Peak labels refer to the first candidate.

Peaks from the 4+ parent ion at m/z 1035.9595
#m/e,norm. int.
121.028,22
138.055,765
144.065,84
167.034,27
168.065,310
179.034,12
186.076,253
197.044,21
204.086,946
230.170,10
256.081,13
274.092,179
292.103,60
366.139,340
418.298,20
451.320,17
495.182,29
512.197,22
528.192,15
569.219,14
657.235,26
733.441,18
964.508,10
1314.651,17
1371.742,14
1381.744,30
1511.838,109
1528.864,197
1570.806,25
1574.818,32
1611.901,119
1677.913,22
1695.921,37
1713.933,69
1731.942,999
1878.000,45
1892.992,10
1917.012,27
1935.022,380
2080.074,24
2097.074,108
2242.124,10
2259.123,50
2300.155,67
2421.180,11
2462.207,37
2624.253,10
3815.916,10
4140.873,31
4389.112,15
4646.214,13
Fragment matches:
  451.32 y1
  418.30 b1
  733.44 b4
  964.51 b6
  138.06 oxonium HexNAc fragment
  144.07 oxonium HexNAc fragment
  168.07 oxonium HexNAc-2H2O
  186.08 oxonium HexNAc-H2O
  204.09 oxonium HexNAc
  274.09 oxonium NeuAc-H2O
  292.10 oxonium NeuAc
  366.14 oxonium HexHexNAc
  512.20 oxonium HexHexNAcFuc
  528.19 oxonium Hex2HexNAc
  657.24 oxonium HexHexNAcNeuAc
  1528.86 Y0
  1731.94 Y1
  1878.00 Y1+Fuc
  1935.02 Y2
  2097.07 Y3
  2259.12 Y4
  2421.18 Y5
Likeliest peptide: (tmtpro)-LSVEC(cam)ANK(tmtpro) with an N-glycan of about 2612 Da, composition not settled
Posterior probability: 90%

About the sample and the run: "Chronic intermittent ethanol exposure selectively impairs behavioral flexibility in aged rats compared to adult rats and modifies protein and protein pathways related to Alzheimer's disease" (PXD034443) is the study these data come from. Sampled organism(s): Rattus norvegicus. Conditions of this sample: material: hippocampus; time: aged (70 weeks old at start); tmt mix: ethanol gavage and water gavage rats; fraction: 24. Digestion enzyme: trypsin. Instrument of acquisition: Q Exactive HF.